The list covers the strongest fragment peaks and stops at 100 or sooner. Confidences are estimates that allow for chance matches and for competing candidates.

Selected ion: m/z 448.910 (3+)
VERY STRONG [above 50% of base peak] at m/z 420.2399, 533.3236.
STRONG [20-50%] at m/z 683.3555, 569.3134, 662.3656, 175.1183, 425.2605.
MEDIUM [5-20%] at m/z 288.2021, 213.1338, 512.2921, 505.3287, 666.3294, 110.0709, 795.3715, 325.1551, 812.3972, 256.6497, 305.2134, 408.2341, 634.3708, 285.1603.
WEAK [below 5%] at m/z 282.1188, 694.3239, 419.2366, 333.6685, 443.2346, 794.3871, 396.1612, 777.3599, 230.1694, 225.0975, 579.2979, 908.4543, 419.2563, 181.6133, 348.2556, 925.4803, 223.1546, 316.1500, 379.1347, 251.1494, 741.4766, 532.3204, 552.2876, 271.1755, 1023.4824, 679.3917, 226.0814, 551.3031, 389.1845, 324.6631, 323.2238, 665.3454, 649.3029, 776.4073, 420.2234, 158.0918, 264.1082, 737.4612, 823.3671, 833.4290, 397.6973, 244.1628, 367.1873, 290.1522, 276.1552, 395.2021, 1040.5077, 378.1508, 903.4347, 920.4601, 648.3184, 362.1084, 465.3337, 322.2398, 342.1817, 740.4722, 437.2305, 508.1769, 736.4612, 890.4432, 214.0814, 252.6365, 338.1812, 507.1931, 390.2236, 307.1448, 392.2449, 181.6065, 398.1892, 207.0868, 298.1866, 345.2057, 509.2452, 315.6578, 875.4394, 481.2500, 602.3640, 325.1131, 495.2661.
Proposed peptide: (+304.21)-DLENGSHIR - confident, 99%
Modified residues: a TMTpro tag on the N-terminus | Chemical formula: C50[13C]7H94N16[15N]2O19 | Monoisotopic mass: 1343.7118 Da | Protein: DNA replication licensing factor MCM3 (MCM3, P25205)
Annotation: 175.1183 y1 +R | 288.2021 y2 +I | 425.2605 y3 +H | 213.1338 y3²⁺ | 512.2921 y4 +S | 256.6497 y4²⁺ | 569.3134 y5 +G | 285.1603 y5²⁺ | 683.3555 y6 +N | 342.1817 y6²⁺ | 812.3972 y7 +E | 925.4803 y8 +L | 420.2399 b1 +(+304.21)-D | 533.3236 b2 +L | 662.3656 b3 +E | 776.4073 b4 +N | 833.4290 b5 +G | 920.4601 b6 +S | 158.0918 y1-NH3 | 271.1755 y2-NH3 | 408.2341 y3-NH3 | 495.2661 y4-NH3 | 551.3031 y5-H2O | 552.2876 y5-NH3 | 276.1552 y5-H2O²⁺ | 665.3454 y6-H2O | 666.3294 y6-NH3 | 333.6685 y6-NH3²⁺ | 794.3871 y7-H2O | 795.3715 y7-NH3 | 397.6973 y7-H2O²⁺ | 398.1892 y7-NH3²⁺ | 908.4543 y8-NH3 | 903.4347 b6-NH3 | 392.2449 a1 | 505.3287 a2 | 634.3708 a3 | 443.2346 p-NH3³⁺ | 207.0868 int. SH-H2O | 223.1546 int. HI-CO | 225.0975 int. SH | 251.1494 int. HI | 264.1082 int. GSH-H2O | 282.1188 int. GSH | 338.1812 int. SHI | 395.2021 int. GSHI | 396.1612 int. NGSH | 110.0709 imm H | 305.2134 tag ion

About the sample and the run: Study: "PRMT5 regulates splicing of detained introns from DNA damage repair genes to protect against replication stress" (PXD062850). Sample origin: Homo sapiens. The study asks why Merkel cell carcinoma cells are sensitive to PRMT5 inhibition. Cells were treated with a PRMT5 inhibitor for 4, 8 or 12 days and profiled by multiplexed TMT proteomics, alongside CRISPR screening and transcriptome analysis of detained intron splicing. Enzyme used for proteolysis: trypsin. Acquired on Orbitrap Eclipse with HCD.